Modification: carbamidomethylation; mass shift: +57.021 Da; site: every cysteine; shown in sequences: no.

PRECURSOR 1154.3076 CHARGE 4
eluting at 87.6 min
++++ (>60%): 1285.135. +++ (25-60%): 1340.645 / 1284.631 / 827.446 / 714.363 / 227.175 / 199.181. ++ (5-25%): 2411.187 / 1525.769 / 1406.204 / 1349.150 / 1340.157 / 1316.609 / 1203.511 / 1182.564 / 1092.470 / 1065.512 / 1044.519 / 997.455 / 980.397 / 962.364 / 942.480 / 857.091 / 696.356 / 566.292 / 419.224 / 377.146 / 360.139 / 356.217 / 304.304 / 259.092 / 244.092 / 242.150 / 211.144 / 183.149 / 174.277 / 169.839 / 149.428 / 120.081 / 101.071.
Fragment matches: 227.18 b2; 199.18 a2; 1340.65 y12; 714.36 b6; 1284.63 y23++; 827.45 b7; 696.36 b6-H2O; 419.22 y4; 1340.16 y24-NH3++; 356.22 b3; 377.15 internal FDN; 259.09 internal EE; 1316.61 b11; 183.15 internal PI-CO; 997.46 y8; 1182.56 y10; 1065.51 y19++; 211.14 internal PI; 566.29 y5; 120.08 imm(F); 360.14 internal EET; 242.15 internal QL; 101.07 imm(Q); 942.48 b8; 244.09 internal NE
Possible sequences:
* LLEETQLDMNEFDNLLQPIIDTCTKDAISAGKNWMFSNAK (prob. 90%)
PTMs: only the fixed ones
Chemical formula: C201H317N51O67S3
Theoretical neutral mass: 4613.2128 Da
Error: -2.5 ppm
Intensity explained: 64%
Cleavages seen: 13 of 39
Observed mass: 4613.201 Da
Residues whose order the peaks leave open: E4-Q6, M9-E11, F12-Q17, P18-D21, T22-I28, S29-A30, G31-K32, N33-M35, S37-K40

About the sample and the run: Material from Homo sapiens was analysed. The sample: strain: HEK293T; material: cells, streptavidin pull-down of biotinylated proteins; treatment: biotin; dose: 500 µM biotin; time: 0.5 h biotin labelling; medium: DMEM with 10% fetal bovine serum. The sample was digested using trypsin. Fragmentation by HCD; spectra measured on LTQ Orbitrap Velos.